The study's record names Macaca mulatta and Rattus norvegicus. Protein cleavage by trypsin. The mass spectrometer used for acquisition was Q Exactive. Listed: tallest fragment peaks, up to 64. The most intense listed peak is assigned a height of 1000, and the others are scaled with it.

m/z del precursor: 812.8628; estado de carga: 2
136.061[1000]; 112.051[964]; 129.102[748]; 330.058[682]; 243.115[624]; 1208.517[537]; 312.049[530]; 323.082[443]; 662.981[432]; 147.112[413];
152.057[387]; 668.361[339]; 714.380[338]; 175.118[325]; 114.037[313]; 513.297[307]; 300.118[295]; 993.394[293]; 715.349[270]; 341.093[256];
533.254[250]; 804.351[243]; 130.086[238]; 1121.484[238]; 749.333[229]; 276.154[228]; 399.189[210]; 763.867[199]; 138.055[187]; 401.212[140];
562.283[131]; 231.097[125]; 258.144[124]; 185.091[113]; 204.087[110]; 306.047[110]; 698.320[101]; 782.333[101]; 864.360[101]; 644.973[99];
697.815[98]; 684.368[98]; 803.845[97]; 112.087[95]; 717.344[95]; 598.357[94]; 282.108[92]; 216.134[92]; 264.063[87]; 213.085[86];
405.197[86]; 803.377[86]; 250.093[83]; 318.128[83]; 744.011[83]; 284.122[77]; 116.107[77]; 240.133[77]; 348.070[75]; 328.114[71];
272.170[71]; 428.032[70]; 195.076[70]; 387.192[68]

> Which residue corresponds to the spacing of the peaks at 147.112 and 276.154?
Taking the difference yields 129.042, in agreement with glutamate (E), residue mass 129.043.

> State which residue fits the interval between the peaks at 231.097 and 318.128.
Gap of 87.031 observed, consistent with residue mass 87.032 for serine (S).

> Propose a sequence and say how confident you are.
#1 ETSVSKEDTDQEEK, near certain

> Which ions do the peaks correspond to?
ion	m/z
y1	147.112
y2	276.154
y3	405.197
y4	533.254
y6	749.333
y7	864.360
y8	993.394
y9	1121.484
y10	1208.517
y12 2+	697.815
b2	231.097
b3	318.128
y1-H2O	129.102
y1-NH3	130.086
y2-H2O	258.144
b2-H2O	213.085
b3-H2O	300.118
b4-H2O	399.189
precursor-H2O 2+	803.845
precursor-NH3 2+	804.351
y12 2+ M+1	698.320

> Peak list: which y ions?
y1, y2, y3, y4, y6, y7, y8, y9, y10 and y12.

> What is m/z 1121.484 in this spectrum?
The peak at m/z 1121.484 is the ion y9, which here means the last 9 residues (KEDTDQEEK), charge 1+.

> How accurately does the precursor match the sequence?
Compared with the calculated m/z (812.8629), the error amounts to -0.1 ppm.

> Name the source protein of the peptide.
PC4 and SFRS1-interacting protein (Psip1, Q812D1, Rattus norvegicus), residues 114 to 127.